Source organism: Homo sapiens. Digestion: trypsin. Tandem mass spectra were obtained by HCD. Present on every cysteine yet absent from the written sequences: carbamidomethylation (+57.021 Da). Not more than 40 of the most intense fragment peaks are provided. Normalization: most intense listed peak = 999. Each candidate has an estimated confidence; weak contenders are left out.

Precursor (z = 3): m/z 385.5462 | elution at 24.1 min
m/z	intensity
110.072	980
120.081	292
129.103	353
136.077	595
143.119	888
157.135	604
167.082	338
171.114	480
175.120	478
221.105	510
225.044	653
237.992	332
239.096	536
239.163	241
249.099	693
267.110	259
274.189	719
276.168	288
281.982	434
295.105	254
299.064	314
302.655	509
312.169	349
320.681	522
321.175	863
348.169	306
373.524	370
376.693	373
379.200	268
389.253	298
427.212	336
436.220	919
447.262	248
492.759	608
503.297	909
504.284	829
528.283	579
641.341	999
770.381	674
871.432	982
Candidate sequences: {"VAITEHTEVR": "confident, 99%"}
Formula: C49H83N15O17; Precursor error: +6.6 ppm; Share of listed intensity explained: 57%; Backbone bonds with an ion: 8 of 9; Taxon: Homo sapiens; Neutral mass: 1153.617 Da; Residues whose order the peaks leave open: T7-E8
What each peak is: 175.120: y1 | 274.189: y2 | 504.284: y4 | 641.341: y5 | 321.175: y5²⁺ | 770.381: y6 | 871.432: y7 | 436.220: y7²⁺ | 492.759: y8²⁺ | 528.283: y9²⁺ | 171.114: b2 | 312.169: y5-H2O²⁺ | 376.693: y6-H2O²⁺ | 427.212: y7-H2O²⁺ | 143.119: a2 | 249.099: EH-H2O internal | 267.110: EH internal | 110.072: imm. H